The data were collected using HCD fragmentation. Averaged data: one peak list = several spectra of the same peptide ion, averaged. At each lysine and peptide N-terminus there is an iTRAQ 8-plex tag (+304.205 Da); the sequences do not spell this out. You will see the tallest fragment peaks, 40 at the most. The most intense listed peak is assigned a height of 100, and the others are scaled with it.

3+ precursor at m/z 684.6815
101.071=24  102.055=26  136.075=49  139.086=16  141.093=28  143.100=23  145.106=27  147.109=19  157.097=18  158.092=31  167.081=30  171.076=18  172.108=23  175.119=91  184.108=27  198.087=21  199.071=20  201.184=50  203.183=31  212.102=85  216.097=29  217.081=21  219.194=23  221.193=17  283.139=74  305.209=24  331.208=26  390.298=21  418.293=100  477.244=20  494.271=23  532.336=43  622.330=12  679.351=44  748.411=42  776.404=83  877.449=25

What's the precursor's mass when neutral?
By the relation M = (m/z − 1.00728) × 3, M is 2051.023 Da.

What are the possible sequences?
LNTDESPNTPGQYGVR (0.99)

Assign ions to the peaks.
{"175.119": "y1", "331.208": "y3", "494.271": "y4", "622.330": "y5", "679.351": "y6", "776.404": "y7", "418.293": "b1", "532.336": "b2", "748.411": "b4", "877.449": "b5", "158.092": "y1-17", "477.244": "y4-17", "390.298": "a1", "157.097": "int(GV)", "184.108": "int(PN-28)", "198.087": "int(NT-18)", "199.071": "int(TD-18)", "212.102": "int(PN)", "216.097": "int(NT)", "217.081": "int(TD)", "283.139": "int(PGQ)", "101.071": "immonium Q", "102.055": "immonium E", "136.075": "immonium Y", "305.209": "cleaved tag"}

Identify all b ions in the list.
b1, b2, b4 and b5.